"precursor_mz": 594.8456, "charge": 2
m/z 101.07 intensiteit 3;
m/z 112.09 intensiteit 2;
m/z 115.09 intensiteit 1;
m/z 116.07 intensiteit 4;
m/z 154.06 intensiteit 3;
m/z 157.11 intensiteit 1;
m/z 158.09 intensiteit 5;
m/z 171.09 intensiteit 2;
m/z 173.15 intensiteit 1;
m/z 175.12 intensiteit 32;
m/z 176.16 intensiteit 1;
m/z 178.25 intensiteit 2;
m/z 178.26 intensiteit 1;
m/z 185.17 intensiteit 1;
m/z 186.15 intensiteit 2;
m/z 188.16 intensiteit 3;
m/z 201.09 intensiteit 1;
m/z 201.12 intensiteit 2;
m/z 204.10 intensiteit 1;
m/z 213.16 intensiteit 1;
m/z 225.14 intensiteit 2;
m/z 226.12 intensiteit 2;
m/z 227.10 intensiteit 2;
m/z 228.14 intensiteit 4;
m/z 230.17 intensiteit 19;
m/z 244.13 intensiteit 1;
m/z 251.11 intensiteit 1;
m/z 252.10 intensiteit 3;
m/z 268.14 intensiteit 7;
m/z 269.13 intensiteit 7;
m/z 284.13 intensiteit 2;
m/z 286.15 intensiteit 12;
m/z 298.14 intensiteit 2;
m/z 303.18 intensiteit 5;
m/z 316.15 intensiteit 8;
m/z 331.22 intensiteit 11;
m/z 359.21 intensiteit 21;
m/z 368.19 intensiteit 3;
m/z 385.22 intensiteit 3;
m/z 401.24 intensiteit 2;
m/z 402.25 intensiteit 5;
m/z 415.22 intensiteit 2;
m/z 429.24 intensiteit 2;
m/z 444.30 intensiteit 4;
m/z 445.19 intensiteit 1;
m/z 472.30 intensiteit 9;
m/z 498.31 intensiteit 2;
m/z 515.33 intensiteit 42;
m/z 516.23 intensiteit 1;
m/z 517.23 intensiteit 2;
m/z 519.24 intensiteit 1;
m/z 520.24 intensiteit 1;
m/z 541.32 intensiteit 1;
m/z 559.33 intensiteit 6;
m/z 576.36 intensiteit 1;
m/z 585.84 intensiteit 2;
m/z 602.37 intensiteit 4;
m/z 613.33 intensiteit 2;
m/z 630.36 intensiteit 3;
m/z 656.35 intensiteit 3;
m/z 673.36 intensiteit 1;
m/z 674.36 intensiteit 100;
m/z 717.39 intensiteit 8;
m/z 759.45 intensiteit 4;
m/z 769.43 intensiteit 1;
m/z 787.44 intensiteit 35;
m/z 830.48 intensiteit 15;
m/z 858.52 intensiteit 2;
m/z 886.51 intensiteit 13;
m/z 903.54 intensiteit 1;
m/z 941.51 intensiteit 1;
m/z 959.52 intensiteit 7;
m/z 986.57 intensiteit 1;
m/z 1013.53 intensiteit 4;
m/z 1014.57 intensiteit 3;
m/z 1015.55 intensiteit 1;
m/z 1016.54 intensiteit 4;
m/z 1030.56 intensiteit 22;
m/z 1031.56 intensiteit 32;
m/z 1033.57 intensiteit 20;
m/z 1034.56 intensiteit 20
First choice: (+229.16)-EISDIVQR
Reliability: almost certain, 99%
Calculated mass: 1187.6713 Da
Intensity explained: 69%
Backbone bonds with an ion: 7 of 7
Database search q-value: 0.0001
Source protein: Peptidase U62 modulator of DNA gyrase (Dhaf_4088, B8FT81)
Organism: Desulfitobacterium hafniense
Interpreted peaks: 175.12 [y1] | 303.18 [y2] | 402.25 [y3] | 515.33 [y4] | 630.36 [y5] | 717.39 [y6] | 830.48 [y7] | 359.21 [b1] | 472.30 [b2] | 559.33 [b3] | 674.36 [b4] | 787.44 [b5] | 886.51 [b6] | 1014.57 [b7] | 157.11 [y1-H2O] | 158.09 [y1-NH3] | 286.15 [y2-NH3] | 385.22 [y3-NH3] | 498.31 [y4-NH3] | 613.33 [y5-NH3] | 541.32 [b3-H2O] | 656.35 [b4-H2O] | 769.43 [b5-H2O] | 331.22 [a1] | 444.30 [a2] | 759.45 [a5] | 858.52 [a6] | 986.57 [a7] | 585.84 [precursor-H2O 2+] | 185.17 [internal IV-CO] | 201.12 [internal IS] | 213.16 [internal IV] | 228.14 [internal VQ] | 298.14 [internal ISD-H2O] | 316.15 [internal ISD] | 415.22 [internal SDIV] | 429.24 [internal ISDI] | 101.07 [immonium Q] | 112.09 [immonium R-NH3] | 230.17 [tag ion]

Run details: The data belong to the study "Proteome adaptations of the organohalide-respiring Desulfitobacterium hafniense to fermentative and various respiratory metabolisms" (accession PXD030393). The sample material stems from Desulfitobacterium hafniense DCB-2. Sample conditions: strain: DCB-2; material: cells; extract: OFF-Gel peptide fraction; fraction: 01. Enzyme: trypsin. Spectra were acquired by HCD fragmentation; the instrument was Orbitrap Fusion Lumos.